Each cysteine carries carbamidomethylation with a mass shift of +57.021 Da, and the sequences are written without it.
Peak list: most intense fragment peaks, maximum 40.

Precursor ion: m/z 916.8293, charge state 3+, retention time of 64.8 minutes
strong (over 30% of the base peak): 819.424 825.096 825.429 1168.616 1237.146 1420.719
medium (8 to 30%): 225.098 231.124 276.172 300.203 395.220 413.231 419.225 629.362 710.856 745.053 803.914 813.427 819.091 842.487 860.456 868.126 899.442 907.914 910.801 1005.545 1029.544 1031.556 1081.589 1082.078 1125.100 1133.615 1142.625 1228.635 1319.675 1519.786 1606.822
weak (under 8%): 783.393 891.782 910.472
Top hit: FKHSSTEVLLSVTGEQYGRPISGQK
Reliability: high
Modified residues: none
Molecular formula: C121H194N34O39
Calculated mass: 2747.4242 Da
Precursor mass error: +15.2 ppm
Explained intensity: 77%
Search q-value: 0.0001
Source protein: Stromal cell-derived factor 2 (SDF2, Q99470)
Species: Homo sapiens
Observed mass: 2747.466 Da
Residues the ladder does not order: F1-K2, T6-L9, G14-E15, G18-R19, P20-I21, S22-K25
Matched peaks:
419.225 → y4
629.362 → y6
842.487 → y8
1005.545 → y9
1133.615 → y10
1319.675 → y12
1420.719 → y13
710.856 → y13++
1519.786 → y14
1606.822 → y15
803.914 → y15++
860.456 → y16++
1081.589 → y20++
1125.100 → y21++
1168.616 → y22++
1237.146 → y23++
825.096 → y23+++
276.172 → b2
413.231 → b3
1029.544 → b9
1142.625 → b10
395.220 → b3-H2O
899.442 → b8-NH3
1228.635 → b23-H2O++
910.801 → p-H2O+++
225.098 → int. HS
825.429 → y23+++ isotope

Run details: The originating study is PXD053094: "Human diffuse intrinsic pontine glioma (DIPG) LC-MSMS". Derived from Homo sapiens. Sample conditions: material: anti-Flag immunoprecipitate from whole-cell lysate; extract: Flag affinity pull-down, SDS-PAGE gel bands. Protease used: trypsin. Acquisition details: instrument Q Exactive HF, fragmentation HCD.